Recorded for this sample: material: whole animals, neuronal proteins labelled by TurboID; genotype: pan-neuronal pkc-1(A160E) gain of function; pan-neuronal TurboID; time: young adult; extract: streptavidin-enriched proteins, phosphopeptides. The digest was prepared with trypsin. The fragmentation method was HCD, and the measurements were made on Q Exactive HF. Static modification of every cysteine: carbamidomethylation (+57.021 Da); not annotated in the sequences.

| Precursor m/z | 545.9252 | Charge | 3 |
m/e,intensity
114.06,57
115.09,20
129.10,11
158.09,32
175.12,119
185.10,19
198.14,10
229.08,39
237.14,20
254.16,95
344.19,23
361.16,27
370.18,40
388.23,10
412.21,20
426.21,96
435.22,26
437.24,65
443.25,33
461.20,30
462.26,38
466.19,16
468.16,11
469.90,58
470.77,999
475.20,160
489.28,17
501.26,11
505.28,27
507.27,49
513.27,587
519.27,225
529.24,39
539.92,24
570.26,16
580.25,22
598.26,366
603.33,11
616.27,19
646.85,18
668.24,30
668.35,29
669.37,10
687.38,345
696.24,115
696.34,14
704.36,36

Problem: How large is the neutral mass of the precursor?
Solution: Mass (neutral) 1634.754 Da, computed as (m/z − 1.00728) × 3.

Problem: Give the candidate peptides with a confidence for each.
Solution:
* (ac)-ADSGRS(ph)PRPTTGGVR, 99%

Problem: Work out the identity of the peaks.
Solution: 470.77: y_9^2+, 513.27: prec-H3PO4^3+, 598.26: b_6-H3PO4, 687.38: y_7, 475.20: b_8^2+, 175.12: y_1, 696.24: b_6, 426.21: b_8-H3PO4^2+, 254.16: internal-PR, 469.90: y_13^3+, 114.06: b_1, 529.24: b_5, 229.08: b_2, 462.26: y_9-NH3^2+, 158.09: y_1-NH3, 668.24: a_6, 505.28: y_10-H3PO4^2+, 539.92: prec-H2O^3+, 344.19: y_7^2+, 489.28: y_5, 466.19: b_8-H2O^2+, 468.16: internal-SGRS(ph), 669.37: y_7-H2O, 388.23: y_4